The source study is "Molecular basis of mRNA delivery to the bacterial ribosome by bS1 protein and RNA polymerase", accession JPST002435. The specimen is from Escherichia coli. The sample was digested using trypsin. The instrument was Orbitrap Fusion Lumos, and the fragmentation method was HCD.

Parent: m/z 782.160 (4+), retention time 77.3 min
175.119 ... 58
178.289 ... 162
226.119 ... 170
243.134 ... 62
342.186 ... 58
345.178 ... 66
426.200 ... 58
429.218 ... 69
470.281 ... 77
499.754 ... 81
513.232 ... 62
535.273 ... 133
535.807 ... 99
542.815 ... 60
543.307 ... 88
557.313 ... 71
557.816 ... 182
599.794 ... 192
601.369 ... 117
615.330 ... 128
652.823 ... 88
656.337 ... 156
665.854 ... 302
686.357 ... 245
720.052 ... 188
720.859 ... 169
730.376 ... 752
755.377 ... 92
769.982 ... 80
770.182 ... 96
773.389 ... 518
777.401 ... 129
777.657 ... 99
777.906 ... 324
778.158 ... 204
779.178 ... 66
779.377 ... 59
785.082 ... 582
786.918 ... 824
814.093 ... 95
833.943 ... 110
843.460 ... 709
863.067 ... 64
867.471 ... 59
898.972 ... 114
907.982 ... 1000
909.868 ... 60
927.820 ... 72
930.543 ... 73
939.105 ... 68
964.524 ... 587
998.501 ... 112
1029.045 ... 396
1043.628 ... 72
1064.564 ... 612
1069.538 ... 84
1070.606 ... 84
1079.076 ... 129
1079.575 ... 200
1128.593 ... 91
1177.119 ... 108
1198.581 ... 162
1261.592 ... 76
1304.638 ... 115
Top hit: SEKPMLSPQAELELLETDERLDALLER - very strong
PTMs: none
Elemental formula: C134H225N35O48S
Monoisotopic mass: 3124.5962 Da
Matched intensity: 83%
Source protein: Der GTPase-activating protein YihI (yihI, Q8X8G9)
Protein positions: 87-113
Residues whose order the peaks leave open: S1-K3, P4-L6, E19-D22, A23-E26
Identified fragments:
y1	175.119
y5	601.369
y9++	557.816
y10++	615.330
y11++	665.854
y12++	730.376
y13++	786.918
y14++	843.460
y15++	907.982
y16++	964.524
y17++	1029.045
y18++	1064.564
y19++	1128.593
y20++	1177.119
y20+++	785.082
y21+++	814.093
y24+++	927.820
b3	345.178
b6	686.357
b7	773.389
b9	998.501
b9++	499.754
b10	1069.538
b10++	535.273
b11	1198.581
b11++	599.794
b12++	656.337
b13++	720.859
b14++	777.401
b15++	833.943
y15-H2O++	898.972
b7-H2O	755.377
p-H2O++++	777.657
p-NH3++++	777.906
int PQ	226.119
int EL	243.134
int PML	342.186
int PQAE	426.200
int PMLS	429.218
int KPML	470.281
p-NH3++++ 13C	778.158